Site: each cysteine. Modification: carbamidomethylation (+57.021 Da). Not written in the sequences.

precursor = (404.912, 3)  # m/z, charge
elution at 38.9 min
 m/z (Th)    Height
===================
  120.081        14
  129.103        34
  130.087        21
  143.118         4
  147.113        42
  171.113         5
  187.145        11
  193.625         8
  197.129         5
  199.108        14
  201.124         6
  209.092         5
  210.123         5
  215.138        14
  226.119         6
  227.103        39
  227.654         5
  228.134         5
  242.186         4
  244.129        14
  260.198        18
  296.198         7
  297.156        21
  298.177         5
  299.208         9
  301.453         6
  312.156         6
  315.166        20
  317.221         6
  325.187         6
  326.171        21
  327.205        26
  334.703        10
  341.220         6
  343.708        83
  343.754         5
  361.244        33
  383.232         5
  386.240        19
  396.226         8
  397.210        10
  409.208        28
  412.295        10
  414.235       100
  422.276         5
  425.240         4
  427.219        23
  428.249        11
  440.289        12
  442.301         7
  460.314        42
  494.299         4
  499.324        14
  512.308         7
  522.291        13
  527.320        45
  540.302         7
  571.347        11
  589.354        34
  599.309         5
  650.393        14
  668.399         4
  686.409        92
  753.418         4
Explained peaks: {"129.103": "y1-H2O", "130.087": "y1-NH3", "143.118": "int AV-CO", "147.113": "y1", "171.113": "int AV", "187.145": "int TI-CO", "197.129": "int TI-H2O", "199.108": "b4-NH3(2+)", "201.124": "int VT", "215.138": "int TI", "226.119": "b2-H2O", "227.103": "b2-NH3", "242.186": "y2-H2O", "244.129": "b2", "260.198": "y2", "297.156": "b3-H2O", "299.208": "int KAV", "315.166": "b3", "326.171": "int PEV", "334.703": "y6-H2O(2+)", "343.708": "y6(2+)", "361.244": "y3", "386.240": "a4", "396.226": "b4-H2O", "397.210": "b4-NH3", "412.295": "int KAVL", "414.235": "b4", "427.219": "int PEVT", "442.301": "y4-H2O", "460.314": "y4", "499.324": "a5", "527.320": "b5", "540.302": "int PEVTI", "571.347": "y5-H2O", "589.354": "y5", "668.399": "y6-H2O", "686.409": "y6", "753.418": "b7"}
Plausible peptides:
1. DKAVLPEVTIK [99%]
Theoretical neutral mass: 1211.7125 Da | Backbone bonds with an ion: 9 of 10 | Protein: MHC class II antigen (mhc2dab, Q8MGW8) | Organism: Danio rerio | Measured neutral mass: 1211.714 Da | Order not fixed by the main ion series: D1-K2

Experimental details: Biological source: Danio rerio. Sample conditions: material: gastrointestinal tract. Peptides were generated by digestion with trypsin. Instrument: Q Exactive HF, HCD.